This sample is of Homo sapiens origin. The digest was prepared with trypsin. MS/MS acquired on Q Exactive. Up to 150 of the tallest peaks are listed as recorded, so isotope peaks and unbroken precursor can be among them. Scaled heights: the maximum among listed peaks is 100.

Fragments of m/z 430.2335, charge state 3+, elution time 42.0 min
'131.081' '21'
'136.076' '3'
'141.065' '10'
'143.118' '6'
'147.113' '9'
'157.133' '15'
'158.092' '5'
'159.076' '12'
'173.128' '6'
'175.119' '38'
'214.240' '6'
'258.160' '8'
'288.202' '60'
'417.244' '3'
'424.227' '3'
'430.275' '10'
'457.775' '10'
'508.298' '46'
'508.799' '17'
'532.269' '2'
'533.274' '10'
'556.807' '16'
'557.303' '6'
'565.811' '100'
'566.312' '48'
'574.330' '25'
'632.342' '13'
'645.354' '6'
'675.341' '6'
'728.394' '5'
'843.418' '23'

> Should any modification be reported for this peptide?
Yes. Modification entry: deamidation on Q9.

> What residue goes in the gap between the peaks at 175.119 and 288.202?
Gap 113.083: leucine or isoleucine (L/I), residue mass 113.084.

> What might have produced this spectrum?
GTDTLREVQ[Deamidated]LR [very strong, 99%]

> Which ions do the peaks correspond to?
a(2) (131.081); b(2)-H2O (141.065); y(1)-NH3 (158.092); b(2) (159.076); y(1) (175.119); y(2) (288.202); y(3) (417.244); precursor-H2O+++ (424.227); y(7)++ (457.775); y(8)++ (508.298); y(8)++ iso1 (508.799); y(9)-H2O++ (556.807); y(9)++ (565.811); y(9)++ iso1 (566.312); y(5) (645.354)

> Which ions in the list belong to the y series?
y1, y2, y3, y5, y7, y8 and y9.

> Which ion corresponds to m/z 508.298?
m/z 508.298 is y(8)++: the last 8 residues (TLREVQLR), charge 2+.